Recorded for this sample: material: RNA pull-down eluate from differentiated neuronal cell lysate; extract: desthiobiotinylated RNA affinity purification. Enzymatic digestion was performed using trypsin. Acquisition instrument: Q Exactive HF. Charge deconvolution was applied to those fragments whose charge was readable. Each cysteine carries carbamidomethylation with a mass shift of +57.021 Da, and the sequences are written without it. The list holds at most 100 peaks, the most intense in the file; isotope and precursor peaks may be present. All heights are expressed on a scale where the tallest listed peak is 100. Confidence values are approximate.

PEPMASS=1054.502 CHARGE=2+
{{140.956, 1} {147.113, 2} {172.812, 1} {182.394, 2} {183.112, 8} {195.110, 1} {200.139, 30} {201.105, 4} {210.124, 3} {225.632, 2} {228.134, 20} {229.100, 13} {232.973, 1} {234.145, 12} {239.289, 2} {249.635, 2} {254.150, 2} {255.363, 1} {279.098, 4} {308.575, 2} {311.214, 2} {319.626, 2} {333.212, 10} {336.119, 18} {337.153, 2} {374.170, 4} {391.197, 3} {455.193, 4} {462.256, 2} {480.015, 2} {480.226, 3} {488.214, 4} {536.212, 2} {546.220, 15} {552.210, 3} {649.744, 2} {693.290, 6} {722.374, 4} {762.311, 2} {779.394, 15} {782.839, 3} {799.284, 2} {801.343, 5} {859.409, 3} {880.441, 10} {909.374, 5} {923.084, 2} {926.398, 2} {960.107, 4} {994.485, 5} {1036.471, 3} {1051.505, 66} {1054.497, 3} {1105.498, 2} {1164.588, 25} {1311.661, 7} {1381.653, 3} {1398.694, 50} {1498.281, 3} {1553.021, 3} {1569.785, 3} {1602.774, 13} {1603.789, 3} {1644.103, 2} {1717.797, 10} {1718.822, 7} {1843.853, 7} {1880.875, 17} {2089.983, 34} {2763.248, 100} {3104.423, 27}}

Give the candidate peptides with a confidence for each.
QVYDGFSFIGNTGPYEVSK (0.99)

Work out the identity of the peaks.
147.11 y1 +K, 234.15 y2 +S, 333.21 y3 +V, 462.26 y4 +E, 722.37 y6 +PY, 779.39 y7 +G, 880.44 y8 +T, 994.49 y9 +N, 1051.51 y10 +G, 1164.59 y11 +I, 1311.66 y12 +F, 1398.69 y13 +S, 1602.77 y15 +GF, 1717.80 y16 +D, 859.41 y16^2, 1880.88 y17 +Y, 228.13 b2 +QV, 391.20 b3 +Y, 1381.65 y13-17, 210.12 b2-18, 374.17 b3-17, 488.21 b4-18, 546.22 b5-17, 693.29 b6-17, 926.40 b8-18, 200.14 a2, 1054.50 precursor^2, 279.10 YD internal, 336.12 YDG internal, 1603.79 y15 M+1

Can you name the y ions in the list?
y1, y2, y3, y4, y6, y7, y8, y9, y10, y11, y12, y13, y15, y16 and y17.

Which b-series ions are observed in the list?
b2 and b3.